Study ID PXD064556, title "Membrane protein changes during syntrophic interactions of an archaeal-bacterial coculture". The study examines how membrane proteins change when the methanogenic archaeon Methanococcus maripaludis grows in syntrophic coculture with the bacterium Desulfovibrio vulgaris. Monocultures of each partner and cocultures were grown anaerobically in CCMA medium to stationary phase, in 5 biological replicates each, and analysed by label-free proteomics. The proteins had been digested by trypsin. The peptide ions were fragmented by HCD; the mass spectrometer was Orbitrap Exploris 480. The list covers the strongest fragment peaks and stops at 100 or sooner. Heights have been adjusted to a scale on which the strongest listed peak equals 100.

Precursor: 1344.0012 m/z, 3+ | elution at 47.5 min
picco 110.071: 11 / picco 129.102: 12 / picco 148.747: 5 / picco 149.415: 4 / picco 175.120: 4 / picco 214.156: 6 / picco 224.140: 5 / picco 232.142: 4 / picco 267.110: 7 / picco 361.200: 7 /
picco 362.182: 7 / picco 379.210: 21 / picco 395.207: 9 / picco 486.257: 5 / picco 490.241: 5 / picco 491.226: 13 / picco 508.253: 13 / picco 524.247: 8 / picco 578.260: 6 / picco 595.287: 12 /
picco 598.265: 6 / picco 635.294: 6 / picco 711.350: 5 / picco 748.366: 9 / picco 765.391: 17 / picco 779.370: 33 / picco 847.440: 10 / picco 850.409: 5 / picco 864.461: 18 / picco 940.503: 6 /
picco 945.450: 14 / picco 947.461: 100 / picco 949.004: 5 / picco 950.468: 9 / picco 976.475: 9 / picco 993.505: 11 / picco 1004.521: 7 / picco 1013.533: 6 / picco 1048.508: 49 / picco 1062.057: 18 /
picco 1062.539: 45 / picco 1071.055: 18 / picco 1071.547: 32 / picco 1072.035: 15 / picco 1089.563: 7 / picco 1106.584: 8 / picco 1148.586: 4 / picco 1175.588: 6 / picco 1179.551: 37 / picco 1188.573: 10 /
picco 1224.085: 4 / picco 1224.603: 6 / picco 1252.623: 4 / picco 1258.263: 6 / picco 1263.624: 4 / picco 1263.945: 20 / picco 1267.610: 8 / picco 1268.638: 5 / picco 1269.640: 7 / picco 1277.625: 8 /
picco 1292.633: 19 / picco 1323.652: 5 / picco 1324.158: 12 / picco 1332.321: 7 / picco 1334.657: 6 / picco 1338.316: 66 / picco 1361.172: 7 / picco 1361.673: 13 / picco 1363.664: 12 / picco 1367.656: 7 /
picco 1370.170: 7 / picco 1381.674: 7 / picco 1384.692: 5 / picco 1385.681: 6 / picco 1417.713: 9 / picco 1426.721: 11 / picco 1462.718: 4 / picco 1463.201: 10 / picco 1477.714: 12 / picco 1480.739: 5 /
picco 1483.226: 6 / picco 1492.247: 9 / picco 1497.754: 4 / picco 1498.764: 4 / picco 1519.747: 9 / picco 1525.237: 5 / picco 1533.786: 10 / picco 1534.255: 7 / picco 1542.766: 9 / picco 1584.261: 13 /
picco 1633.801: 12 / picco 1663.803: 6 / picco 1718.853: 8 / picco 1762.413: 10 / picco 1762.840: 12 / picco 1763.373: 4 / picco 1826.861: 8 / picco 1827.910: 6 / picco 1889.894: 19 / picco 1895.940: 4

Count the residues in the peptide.
Length: 36 residues.

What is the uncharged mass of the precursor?
Neutral mass = 3 × (m/z − 1.00728) = 4028.982 Da.

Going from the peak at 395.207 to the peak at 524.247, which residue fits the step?
The interval measures 129.040 and matches glutamate (E), residue mass 129.043.

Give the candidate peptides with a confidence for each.
QLHESGLVELYDLSAKLEDPEWNALMTPAPSAEYGR - confident, 99%

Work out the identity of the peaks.
y9 = 947.46, parent-NH3+++ = 1338.32, y10 = 1048.51, b19-NH3++ = 1062.54, y11 = 1179.55, y7 = 779.37, b19++ M+1 = 1071.55, b3 = 379.21, y12 = 1292.63, y17 = 1889.89, b19++ = 1071.06, b8 = 864.46, b7 = 765.39, y17++ = 945.45, b24-NH3++ M+1 = 1361.67, b4-NH3 = 491.23, b4 = 508.25, y24++ M+1 = 1324.16, y14 = 1477.71, y13 = 1363.66, b5 = 595.29, b9 = 993.51, immonium H = 110.07, b8-NH3 = 847.44, b7-NH3 = 748.37, y3 = 395.21, b9-NH3 = 976.48, b25-NH3++ = 1417.71, y4 = 524.25, b10 = 1106.58, b3-NH3 = 362.18, b12-NH3 = 1367.66, b11 = 1269.64, b3-H2O = 361.20, b10-NH3 = 1089.56, b18-H2O++ = 1004.52, int HE = 267.11, b24-NH3++ = 1361.17, y15 = 1663.80, b5-NH3 = 578.26, int PEWNA = 598.27, b17-NH3++ = 940.50, b21-NH3++ = 1175.59, a2 = 214.16, b18++ = 1013.53, b26-NH3++ = 1483.23, b12 = 1384.69, b4-H2O = 490.24, y8 = 850.41, y24++ = 1323.65, int KLED = 486.26, b17++ = 949.00, int PEWNAL = 711.35, b2-H2O = 224.14, b13-NH3 = 1480.74, y1 = 175.12, y2 = 232.14, b13 M+1 = 1498.76, b13 = 1497.75, b11-NH3 = 1252.62